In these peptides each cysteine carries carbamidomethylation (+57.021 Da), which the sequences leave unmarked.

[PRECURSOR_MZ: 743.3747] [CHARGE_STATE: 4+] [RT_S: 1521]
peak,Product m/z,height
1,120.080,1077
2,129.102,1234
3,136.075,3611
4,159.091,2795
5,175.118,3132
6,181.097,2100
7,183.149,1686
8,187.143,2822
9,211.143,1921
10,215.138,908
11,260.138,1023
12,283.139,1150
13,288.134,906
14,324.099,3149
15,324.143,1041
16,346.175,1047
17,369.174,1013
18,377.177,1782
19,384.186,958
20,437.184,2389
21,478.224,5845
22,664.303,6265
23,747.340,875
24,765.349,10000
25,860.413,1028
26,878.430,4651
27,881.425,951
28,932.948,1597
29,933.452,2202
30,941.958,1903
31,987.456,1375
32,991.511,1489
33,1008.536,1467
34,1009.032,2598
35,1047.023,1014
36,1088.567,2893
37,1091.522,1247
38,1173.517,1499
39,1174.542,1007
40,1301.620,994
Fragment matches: [(765.349, "y6"), (664.303, "y5"), (478.224, "y4"), (878.430, "y7"), (136.075, "imm Y"), (324.099, "b2"), (175.118, "y1"), (1088.567, "y9"), (187.143, "internal-IT-CO"), (159.091, "imm W"), (437.184, "b3"), (933.452, "b15-NH3²⁺"), (211.143, "internal-PL"), (941.958, "b15²⁺"), (377.177, "y3"), (183.149, "internal-PL-CO"), (932.948, "b15-H2O²⁺"), (1173.517, "b8"), (991.511, "y8"), (987.456, "b7"), (283.139, "internal-PGQ"), (324.143, "y5-NH3²⁺"), (860.413, "y7-H2O"), (260.138, "internal-TW-CO"), (1047.023, "b17²⁺"), (1301.620, "b9"), (384.186, "internal-PGQT"), (215.138, "internal-IT"), (288.134, "internal-TW"), (747.340, "y6-H2O")]
Candidate: YCLVWHQWKPGQTPTPLITWTSDR
Estimated confidence: almost certain
Mass error: +1.7 ppm
Explained intensity: 84%
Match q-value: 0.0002

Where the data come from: The digestion used trypsin. Fragmentation: HCD; instrument: Orbitrap Fusion Lumos.